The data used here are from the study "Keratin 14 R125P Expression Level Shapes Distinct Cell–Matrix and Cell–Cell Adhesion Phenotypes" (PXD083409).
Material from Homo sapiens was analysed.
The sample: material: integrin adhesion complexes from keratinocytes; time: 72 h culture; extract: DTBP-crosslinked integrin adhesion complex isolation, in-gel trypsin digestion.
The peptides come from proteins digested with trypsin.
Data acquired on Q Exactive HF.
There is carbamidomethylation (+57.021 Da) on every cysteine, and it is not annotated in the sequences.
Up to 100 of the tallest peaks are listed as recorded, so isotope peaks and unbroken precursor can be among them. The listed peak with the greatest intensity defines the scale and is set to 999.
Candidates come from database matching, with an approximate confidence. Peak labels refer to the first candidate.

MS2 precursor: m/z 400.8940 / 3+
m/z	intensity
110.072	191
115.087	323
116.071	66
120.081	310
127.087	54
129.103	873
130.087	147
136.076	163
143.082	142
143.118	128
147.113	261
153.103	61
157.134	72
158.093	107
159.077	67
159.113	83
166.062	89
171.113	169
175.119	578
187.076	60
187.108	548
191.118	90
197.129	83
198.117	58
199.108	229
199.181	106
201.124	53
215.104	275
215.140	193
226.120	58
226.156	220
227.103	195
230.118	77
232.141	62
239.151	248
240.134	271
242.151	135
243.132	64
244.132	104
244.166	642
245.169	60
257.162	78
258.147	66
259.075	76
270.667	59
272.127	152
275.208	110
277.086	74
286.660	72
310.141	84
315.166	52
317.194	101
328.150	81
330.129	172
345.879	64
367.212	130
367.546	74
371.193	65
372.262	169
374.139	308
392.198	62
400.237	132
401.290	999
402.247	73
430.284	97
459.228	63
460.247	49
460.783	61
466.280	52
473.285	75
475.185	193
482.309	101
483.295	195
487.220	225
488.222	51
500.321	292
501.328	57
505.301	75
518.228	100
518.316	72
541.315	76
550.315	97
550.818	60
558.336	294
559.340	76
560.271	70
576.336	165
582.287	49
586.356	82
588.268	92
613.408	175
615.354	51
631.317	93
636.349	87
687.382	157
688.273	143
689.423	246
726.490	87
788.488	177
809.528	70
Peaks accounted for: 129.10 = y1-H2O, 130.09 = y1-NH3, 147.11 = y1, 171.11 = a2, 199.11 = b2, 226.16 = y2-H2O, 242.15 = y4-NH3++, 244.17 = y2, 245.17 = y2 isotope, 310.14 = b3-H2O, 328.15 = b3, 367.21 = y9+++, 367.55 = y9+++ isotope, 372.26 = y3, 374.14 = internal PEM[Oxidation], 475.19 = b4, 482.31 = y4-H2O, 483.30 = y4-NH3, 487.22 = internal PEM[Oxidation]I, 488.22 = internal PEM[Oxidation]I isotope, 500.32 = y4, 501.33 = y4 isotope, 518.32 = y9-CH4SO++, 541.32 = y9-H2O++, 550.32 = y9++, 550.82 = y9++ isotope, 588.27 = b5, 613.41 = y5, 726.49 = y6, 809.53 = y7-CH4SO
Likeliest peptide: TPEM[Oxidation]IIQKPK
Est. probability: 99%
Calculated monoisotopic mass: 1199.6584 Da; Intensity explained: 36%; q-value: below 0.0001; Protein: Neuroblast differentiation-associated protein AHNAK (AHNAK, Q09666); Residues: 490-499; Organism: Homo sapiens; Observed mass: 1199.660 Da